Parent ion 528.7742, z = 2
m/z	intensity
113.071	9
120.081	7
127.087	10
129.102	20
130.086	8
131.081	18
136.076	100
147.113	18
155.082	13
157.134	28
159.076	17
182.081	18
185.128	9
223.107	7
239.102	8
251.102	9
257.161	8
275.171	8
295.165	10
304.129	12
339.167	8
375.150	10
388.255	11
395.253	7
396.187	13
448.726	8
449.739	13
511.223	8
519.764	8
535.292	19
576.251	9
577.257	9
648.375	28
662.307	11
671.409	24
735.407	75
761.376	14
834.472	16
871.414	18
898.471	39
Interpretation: GTYSIM[+15.9949]IQK (0.99)
Modified residues: oxidation on M6; Molecular formula: C46H77N11O15S; Theoretical neutral mass: 1055.5321 Da; Precursor mass error: +1.6 ppm; Precursor neutral mass: 1055.534 Da; Stretches of unproven order: G1-T2
What each peak is: 129.10 is y1-H2O, 130.09 is y1-NH3, 131.08 is a2, 136.08 is Y immonium, 147.11 is y1, 159.08 is b2, 223.11 is internal YS-CO, 251.10 is internal YS, 257.16 is y2-H2O, 275.17 is y2, 304.13 is b3-H2O, 388.26 is y3, 449.74 is y7²⁺, 511.22 is internal YSIM[+15.9949], 519.76 is prec-H2O²⁺, 535.29 is y4, 648.38 is y5, 671.41 is y6-CH4SO, 735.41 is y6, 834.47 is y7-CH4SO, 898.47 is y7

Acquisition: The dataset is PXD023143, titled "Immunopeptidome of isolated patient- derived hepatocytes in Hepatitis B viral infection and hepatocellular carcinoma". Species sampled: Homo sapiens. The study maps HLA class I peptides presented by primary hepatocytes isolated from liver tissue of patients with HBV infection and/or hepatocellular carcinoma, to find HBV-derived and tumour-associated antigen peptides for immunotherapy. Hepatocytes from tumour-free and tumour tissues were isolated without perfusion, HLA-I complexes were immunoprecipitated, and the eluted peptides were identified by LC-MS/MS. Digestion: none; peptides measured without protease treatment. Instrument: Orbitrap Fusion Lumos (fragmentation by HCD).